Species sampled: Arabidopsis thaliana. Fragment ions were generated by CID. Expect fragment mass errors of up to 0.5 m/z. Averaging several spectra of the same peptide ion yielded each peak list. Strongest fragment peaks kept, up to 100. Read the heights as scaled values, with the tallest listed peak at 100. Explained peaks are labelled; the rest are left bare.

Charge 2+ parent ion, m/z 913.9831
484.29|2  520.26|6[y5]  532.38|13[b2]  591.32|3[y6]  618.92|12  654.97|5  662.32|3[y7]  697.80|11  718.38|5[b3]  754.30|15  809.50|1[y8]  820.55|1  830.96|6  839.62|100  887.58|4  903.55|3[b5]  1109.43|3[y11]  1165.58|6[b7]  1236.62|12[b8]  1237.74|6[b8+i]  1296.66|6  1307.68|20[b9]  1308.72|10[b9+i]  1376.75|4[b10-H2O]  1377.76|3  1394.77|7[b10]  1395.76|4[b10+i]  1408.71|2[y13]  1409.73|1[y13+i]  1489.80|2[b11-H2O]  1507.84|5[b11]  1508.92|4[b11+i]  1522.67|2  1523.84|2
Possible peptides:
  [iTRAQ8plex]-NIWANDFAASLSTL, 99%
Chemical formula: C76[13C]7H127N20[15N]O25; Species: Arabidopsis thaliana